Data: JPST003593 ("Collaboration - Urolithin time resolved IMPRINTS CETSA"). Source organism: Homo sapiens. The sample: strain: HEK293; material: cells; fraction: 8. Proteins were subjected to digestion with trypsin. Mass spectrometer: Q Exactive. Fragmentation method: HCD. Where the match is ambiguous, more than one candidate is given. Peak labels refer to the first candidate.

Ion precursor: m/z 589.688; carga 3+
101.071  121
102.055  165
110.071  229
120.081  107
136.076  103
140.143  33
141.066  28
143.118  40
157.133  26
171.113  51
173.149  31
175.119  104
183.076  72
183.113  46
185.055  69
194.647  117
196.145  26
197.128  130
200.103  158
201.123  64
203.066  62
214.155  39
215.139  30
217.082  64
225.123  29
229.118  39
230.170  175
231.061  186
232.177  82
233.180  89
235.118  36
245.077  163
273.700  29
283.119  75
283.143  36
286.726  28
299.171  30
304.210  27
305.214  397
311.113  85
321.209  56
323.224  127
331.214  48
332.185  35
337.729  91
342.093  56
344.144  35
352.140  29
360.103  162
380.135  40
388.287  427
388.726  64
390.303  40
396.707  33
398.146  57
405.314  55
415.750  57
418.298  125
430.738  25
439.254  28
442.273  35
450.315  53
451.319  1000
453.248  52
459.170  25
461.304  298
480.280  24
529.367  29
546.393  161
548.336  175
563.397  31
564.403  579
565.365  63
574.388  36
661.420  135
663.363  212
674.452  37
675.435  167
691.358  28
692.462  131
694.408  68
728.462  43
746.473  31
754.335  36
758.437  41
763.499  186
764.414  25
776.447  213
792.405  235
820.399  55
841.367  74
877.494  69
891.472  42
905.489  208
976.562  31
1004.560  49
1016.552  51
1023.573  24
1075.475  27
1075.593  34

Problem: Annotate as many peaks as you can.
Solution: y1 at 451.319, y2 at 564.403, y3 at 692.462, y4 at 763.499, b2 at 546.393, b2^2+ at 273.700, b3 at 661.420, b3^2+ at 331.214, b4 at 776.447, b4^2+ at 388.726, b5 at 905.489, b5^2+ at 453.248, b6 at 1004.560, b7 at 1075.593, y3-18 at 674.452, y3-17 at 675.435, y4-17 at 746.473, b2-17 at 529.367, b4-18 at 758.437, a5 at 877.494, a6 at 976.562, int VAQ at 299.171, int DDE-18 at 342.093, int DEV at 344.144, int DDE at 360.103, int DDEV at 459.170, int K[+304.2071]DD at 663.363, int K[+304.2071]DDE at 792.405, imm. Q at 101.071, imm. E at 102.055, whole tag at 305.214

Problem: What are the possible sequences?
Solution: LK[+304.2071]DDEVAQLK[+304.2071] (very strong)